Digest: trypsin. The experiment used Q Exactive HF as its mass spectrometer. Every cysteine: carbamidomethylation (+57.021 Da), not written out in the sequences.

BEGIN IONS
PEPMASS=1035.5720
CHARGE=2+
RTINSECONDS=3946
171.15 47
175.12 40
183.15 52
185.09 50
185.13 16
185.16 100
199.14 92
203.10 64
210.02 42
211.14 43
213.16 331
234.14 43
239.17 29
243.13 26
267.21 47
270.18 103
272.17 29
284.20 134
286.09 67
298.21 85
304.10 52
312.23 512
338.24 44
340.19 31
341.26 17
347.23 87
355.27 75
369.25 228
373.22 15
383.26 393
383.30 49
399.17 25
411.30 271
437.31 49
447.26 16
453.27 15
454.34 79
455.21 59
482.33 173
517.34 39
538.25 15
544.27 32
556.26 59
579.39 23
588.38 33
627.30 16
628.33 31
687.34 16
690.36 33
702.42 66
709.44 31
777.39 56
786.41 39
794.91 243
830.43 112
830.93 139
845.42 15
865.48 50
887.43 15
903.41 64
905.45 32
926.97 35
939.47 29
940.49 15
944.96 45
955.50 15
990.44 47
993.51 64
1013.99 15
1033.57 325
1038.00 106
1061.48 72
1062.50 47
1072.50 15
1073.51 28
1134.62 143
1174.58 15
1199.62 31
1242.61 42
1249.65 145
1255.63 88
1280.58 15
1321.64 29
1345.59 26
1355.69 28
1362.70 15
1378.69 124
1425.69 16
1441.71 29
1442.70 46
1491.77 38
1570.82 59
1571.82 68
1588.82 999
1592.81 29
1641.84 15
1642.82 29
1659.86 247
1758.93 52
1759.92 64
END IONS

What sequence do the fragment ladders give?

The uncharged mass of the precursor at m/z 1035.5720 (2+) is 2069.129 Da.

Starting from water plus a proton (19.018), the y series reads from the C-terminus:
y2 234.14: +215.12 = a gap consistent with K + S
y3 347.23: +113.09 = L/I
y5 517.34: +170.11 = a gap consistent with A + V, or G + L/I
y6 588.38: +71.04 = A
y7 702.42: +114.04 = N
y8 865.48: +163.06 = Y
y10 1033.57: +168.09 = a gap consistent with A + P
y11 1134.62: +101.05 = T
y12 1249.65: +115.03 = D
y13 1378.69: +129.04 = E
y14 1491.77: +113.08 = L/I
y15 1588.82: +97.05 = P
y16 1659.86: +71.04 = A
y17 1758.93: +99.07 = V
Interval from the last y ion to the full peptide (MH+): 311.21 = a stretch of undetermined residues

b ions: N-terminus first, starting mass one proton (1.007):
b2 213.16: +212.15 = a gap consistent with L/I + V
b3 312.23: +99.07 = V
b4 411.30: +99.07 = V
b5 482.33: +71.03 = A
b6 579.39: +97.06 = P

Putting the steps together: [212.15 Da]VVAPLEDT[168.09 Da]YNA[170.11 Da]L[215.12 Da]. This is not a full sequence. L is written for L/I.

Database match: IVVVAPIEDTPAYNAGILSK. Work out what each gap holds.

212.15 = IV (calculated 212.152)
168.09 = PA (calculated 168.090)
170.11 = GI (calculated 170.106)
215.12 = SK (calculated 215.127)
The whole peptide comes to 2069.141 Da, against 2069.129 measured.

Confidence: very likely, 90%
Assignments:
| m/z | ion |
|---|---|
| 171.15 | VV-CO internal |
| 183.15 | PI-CO internal |
| 185.16 | a2 |
| 199.14 | VV internal |
| 211.14 | PI internal |
| 213.16 | b2 |
| 234.14 | y2 |
| 243.13 | IE internal |
| 270.18 | VVA internal |
| 284.20 | GIL internal |
| 298.21 | VVV internal |
| 312.23 | b3 |
| 340.19 | PIE internal |
| 347.23 | y3 |
| 369.25 | VVVA internal |
| 411.30 | b4 |
| 454.34 | a5 |
| 455.21 | PIED internal |
| 482.33 | b5 |
| 517.34 | y5 |
| 556.26 | PIEDT internal |
| 579.39 | b6 |
| 588.38 | y6 |
| 702.42 | y7 |
| 786.41 | y15-NH3++ |
| 794.91 | y15++ |
| 830.43 | y16++ |
| 830.93 | y16++ iso1 |
| 865.48 | y8 |
| 1033.57 | y10 |
| 1134.62 | y11 |
| 1249.65 | y12 |
| 1378.69 | y13 |
| 1491.77 | y14 |
| 1570.82 | y15-H2O |
| 1571.82 | y15-NH3 |
| 1588.82 | y15 |
| 1592.81 | b16-H2O |
| 1641.84 | y16-H2O |
| 1642.82 | y16-NH3 |
| 1659.86 | y16 |
| 1758.93 | y17 |
| 1759.92 | y17 iso1 |